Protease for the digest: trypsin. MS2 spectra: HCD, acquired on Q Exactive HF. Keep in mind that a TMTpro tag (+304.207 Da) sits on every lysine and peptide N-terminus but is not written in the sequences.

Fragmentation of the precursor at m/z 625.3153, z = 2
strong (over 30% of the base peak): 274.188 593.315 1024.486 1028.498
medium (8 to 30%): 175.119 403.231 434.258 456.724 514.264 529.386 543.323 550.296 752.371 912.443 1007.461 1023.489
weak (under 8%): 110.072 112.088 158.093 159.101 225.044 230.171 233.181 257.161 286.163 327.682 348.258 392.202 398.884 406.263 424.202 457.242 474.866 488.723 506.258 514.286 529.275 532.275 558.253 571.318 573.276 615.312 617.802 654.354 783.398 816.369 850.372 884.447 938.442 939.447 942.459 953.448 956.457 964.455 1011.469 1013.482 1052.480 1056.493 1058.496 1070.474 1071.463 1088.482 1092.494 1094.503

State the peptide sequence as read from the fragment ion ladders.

The precursor sits at m/z 625.3153 with charge 2+, so the neutral mass is 1248.616 Da.

Beginning at water plus a proton (19.018), read the y ions from the C-terminus:
y1 175.119: +156.101 = R
y2 274.188: +99.069 = V
y3 403.231: +129.043 = E
y4 532.275: +129.044 = E
y6 816.369: +284.094 = a gap that may be H + M(+15.99) (this step gives no order)
From the last y ion to the whole peptide (MH+): 433.25 = E with the terminal +304.21

Series: b; read from: N-terminus; start: a proton (1.007):
b1 434.258: +433.251 = E with the terminal +304.21
b2 571.318: +137.060 = H

Joining the ladders at b 571.318 and y 532.275: 147.04 = M(+15.99)

Matched to EHM(+15.99)EEVR, 1248.609 Da calc.

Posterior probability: 0.99
Peak annotations: 110.072: immonium H; 112.088: immonium R-NH3; 158.093: y1-NH3; 175.119: y1; 257.161: y2-NH3; 274.188: y2; 403.231: y3; 406.263: a1; 424.202: b4^2; 434.258: b1; 488.723: b5^2; 514.264: y4-H2O; 532.275: y4; 543.323: a2; 571.318: b2; 593.315: parent-CH4SO^2; 615.312: y5-CH4SO; 654.354: b3-CH4SO; 752.371: y6-CH4SO; 783.398: b4-CH4SO; 816.369: y6; 912.443: b5-CH4SO